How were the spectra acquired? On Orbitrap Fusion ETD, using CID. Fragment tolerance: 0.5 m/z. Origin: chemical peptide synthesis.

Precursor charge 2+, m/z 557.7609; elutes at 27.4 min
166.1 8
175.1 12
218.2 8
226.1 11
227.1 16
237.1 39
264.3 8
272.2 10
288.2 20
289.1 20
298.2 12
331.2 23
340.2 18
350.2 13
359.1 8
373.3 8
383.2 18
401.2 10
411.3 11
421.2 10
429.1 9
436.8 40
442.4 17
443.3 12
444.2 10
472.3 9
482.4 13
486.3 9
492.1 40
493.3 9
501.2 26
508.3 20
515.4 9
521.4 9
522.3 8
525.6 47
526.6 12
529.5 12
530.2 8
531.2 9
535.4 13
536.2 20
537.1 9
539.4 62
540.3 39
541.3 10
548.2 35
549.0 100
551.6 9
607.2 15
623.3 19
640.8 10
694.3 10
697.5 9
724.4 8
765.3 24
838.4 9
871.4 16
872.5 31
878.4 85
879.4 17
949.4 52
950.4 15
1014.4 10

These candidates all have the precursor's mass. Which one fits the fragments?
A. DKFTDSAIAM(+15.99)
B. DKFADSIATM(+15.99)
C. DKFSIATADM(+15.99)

A; DKFTDSAIAM(+15.99). The matched b and y ions number 15 for A, 5 for B and 5 for C.

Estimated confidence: high, 99%
Assigned peaks: 166.1 y1 | 226.1 b2-H2O | 227.1 b2-NH3 | 237.1 y2 | 350.2 y3 | 373.3 b3-H2O | 421.2 y4 | 492.1 b4 | 493.3 b4 M+1 | 508.3 y5 | 549.0 p-H2O++ | 607.2 b5 | 623.3 y6 | 694.3 b6 | 724.4 y7 | 765.3 b7 | 871.4 y8 | 878.4 b8 | 879.4 b8 M+1 | 949.4 b9 | 950.4 b9 M+1